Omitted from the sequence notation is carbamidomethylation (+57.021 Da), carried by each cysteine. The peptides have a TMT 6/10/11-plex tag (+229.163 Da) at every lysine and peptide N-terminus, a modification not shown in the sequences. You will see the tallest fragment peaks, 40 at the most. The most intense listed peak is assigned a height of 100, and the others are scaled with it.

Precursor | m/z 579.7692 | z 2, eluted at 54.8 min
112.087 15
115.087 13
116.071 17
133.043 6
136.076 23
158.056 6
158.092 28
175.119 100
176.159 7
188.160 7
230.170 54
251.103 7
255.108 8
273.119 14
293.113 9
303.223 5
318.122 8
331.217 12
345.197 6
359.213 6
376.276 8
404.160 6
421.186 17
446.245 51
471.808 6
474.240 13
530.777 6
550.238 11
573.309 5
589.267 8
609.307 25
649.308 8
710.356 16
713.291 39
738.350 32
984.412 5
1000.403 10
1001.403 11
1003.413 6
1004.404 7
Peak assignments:
112.09	imm. R-NH3
136.08	imm. Y
158.09	y1-NH3+
175.12	y1+
230.17	tag ion
273.12	y2-NH3+
293.11	internal-YE
303.22	a1+
331.22	b1+
404.16	y3-NH3+
421.19	y3+
446.25	b2+
609.31	b3+
710.36	a4+
713.29	y5+
738.35	b4+
984.41	b6+
Peptide call: TDYEMDR (prob. 0.98)
Modified residues: only the fixed ones | Chemical formula: C45[13C]4H76N11[15N]O18S | Theoretical neutral mass: 1157.5226 Da | Error: +1.1 ppm | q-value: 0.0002 | From protein: Iron-sulfur cluster co-chaperone protein HscB (HSCB, Q8IWL3) | Precursor neutral mass: 1157.524 Da

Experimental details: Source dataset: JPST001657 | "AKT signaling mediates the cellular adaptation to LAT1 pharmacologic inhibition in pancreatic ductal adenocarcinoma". This sample is of Homo sapiens origin. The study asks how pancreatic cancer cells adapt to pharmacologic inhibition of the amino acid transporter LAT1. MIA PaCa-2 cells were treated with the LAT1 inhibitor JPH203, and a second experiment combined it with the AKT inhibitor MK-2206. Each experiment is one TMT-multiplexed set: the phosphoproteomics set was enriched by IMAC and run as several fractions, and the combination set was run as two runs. Proteolytic enzyme: trypsin. Measurements were performed with Q Exactive as the instrument.